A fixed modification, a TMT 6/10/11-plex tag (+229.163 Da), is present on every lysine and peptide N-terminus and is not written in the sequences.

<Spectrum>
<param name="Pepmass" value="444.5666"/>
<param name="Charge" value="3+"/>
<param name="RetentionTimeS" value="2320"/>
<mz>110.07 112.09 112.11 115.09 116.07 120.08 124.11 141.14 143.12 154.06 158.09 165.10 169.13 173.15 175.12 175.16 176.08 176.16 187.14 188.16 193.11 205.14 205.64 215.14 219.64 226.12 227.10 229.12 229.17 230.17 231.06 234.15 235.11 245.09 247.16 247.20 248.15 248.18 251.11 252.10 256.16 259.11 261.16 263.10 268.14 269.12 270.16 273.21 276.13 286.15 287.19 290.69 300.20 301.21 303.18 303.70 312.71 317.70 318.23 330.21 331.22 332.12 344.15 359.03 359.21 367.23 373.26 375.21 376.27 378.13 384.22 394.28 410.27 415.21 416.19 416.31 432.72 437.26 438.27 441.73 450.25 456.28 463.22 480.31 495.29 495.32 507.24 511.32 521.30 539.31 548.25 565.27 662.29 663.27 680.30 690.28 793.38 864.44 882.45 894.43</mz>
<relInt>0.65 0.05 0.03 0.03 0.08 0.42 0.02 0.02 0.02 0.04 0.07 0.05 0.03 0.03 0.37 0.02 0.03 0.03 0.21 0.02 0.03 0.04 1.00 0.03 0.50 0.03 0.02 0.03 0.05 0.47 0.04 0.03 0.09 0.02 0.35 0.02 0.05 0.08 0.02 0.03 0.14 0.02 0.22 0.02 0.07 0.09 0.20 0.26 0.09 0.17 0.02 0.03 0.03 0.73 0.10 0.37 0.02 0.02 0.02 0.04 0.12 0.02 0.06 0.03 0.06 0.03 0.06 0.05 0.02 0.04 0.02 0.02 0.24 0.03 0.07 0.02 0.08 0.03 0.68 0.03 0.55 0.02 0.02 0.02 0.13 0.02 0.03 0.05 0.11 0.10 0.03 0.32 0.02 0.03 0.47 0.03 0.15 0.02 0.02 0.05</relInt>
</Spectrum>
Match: AHTLDDFQR
Match confidence: 99%
Runners-up: n/a
Calculated monoisotopic mass: 1330.6833 Da; Backbone bonds with an ion: 8 of 8; Protein match: Structural maintenance of chromosomes protein (SMC1A, A0A5F5PWV0); Protein positions: 108-116; Measured neutral mass: 1330.678 Da; Order not fixed by the main ion series: none
Peak annotations: 110.07 [immonium H], 112.09 [immonium R-NH3], 120.08 [immonium F], 158.09 [y1-NH3], 175.12 [y1], 187.14 [int(TL-CO)], 215.14 [int(TL)], 219.64 [b2++], 229.12 [int(LD)], 230.17 [whole tag], 231.06 [int(DD)], 235.11 [int(DF-CO)], 261.16 [b3-H2O++], 263.10 [int(DF)], 270.16 [b3++], 273.21 [a1], 276.13 [int(FQ)], 286.15 [y2-NH3], 301.21 [b1], 303.18 [y2], 317.70 [b4-H2O++], 344.15 [int(LDD)], 375.21 [b5-H2O++], 378.13 [int(DDF)], 384.22 [b5++], 410.27 [a2], 432.72 [b6-H2O++], 438.27 [b2], 441.73 [b6++], 450.25 [y3], 507.24 [y8-H2O++], 511.32 [a3], 521.30 [b3-H2O], 539.31 [b3], 548.25 [y4-NH3], 565.27 [y4], 662.29 [y5-H2O], 663.27 [y5-NH3], 680.30 [y5], 793.38 [y6], 864.44 [b6-H2O], 882.45 [b6], 894.43 [y7]

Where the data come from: The biological material was derived from Equus caballus. The protease here was trypsin. Instrument of acquisition: Q Exactive HF.